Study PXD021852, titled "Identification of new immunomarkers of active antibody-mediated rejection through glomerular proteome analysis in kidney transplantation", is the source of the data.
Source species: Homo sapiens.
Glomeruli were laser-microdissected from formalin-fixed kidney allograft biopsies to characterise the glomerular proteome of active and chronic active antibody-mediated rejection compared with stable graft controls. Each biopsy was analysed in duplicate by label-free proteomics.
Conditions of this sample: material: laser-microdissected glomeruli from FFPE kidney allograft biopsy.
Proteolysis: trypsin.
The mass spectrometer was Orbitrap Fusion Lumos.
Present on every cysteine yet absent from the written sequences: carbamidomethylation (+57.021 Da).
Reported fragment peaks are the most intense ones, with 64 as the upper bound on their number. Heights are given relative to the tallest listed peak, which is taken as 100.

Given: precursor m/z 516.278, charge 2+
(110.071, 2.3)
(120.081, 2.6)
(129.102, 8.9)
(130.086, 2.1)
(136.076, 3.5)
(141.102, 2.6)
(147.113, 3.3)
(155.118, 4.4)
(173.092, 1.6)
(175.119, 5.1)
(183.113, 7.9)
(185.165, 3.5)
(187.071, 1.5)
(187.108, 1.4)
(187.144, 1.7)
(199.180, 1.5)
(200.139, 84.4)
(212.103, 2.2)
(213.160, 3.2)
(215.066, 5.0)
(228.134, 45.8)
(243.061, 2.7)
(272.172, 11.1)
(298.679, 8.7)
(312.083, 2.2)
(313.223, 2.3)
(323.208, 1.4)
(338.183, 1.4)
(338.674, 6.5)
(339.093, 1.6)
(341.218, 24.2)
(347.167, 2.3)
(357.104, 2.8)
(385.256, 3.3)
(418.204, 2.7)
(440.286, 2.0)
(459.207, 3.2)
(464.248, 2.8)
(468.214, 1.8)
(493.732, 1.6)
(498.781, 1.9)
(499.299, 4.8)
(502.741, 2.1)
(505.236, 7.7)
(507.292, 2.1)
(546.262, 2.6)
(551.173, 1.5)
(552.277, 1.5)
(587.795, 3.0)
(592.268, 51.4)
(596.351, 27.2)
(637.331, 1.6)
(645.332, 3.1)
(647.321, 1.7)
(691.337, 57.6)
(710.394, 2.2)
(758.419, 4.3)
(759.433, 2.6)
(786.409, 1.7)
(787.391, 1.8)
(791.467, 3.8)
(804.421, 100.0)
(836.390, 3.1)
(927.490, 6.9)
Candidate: NILVSSAGS(+27.99)R
Confidence: good, 85%
Formula: C42H74N14O16
Calculated mass: 1030.5407 Da
Explained intensity: 69%
Backbone bonds with an ion: 7 of 9
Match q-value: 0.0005
Protein's organism: Homo sapiens
Observed mass: 1030.541 Da
Order not fixed by the main ion series: N1-I2, G8-S9
Peaks accounted for: [(175.119, "y1"), (347.167, "y3"), (418.204, "y4"), (505.236, "y5"), (592.268, "y6"), (691.337, "y7"), (804.421, "y8"), (228.134, "b2"), (341.218, "b3"), (440.286, "b4"), (786.409, "y8-H2O"), (787.391, "y8-NH3"), (323.208, "b3-H2O"), (200.139, "a2"), (313.223, "a3"), (185.165, "int. LV-CO"), (187.108, "int. VS"), (213.160, "int. LV")]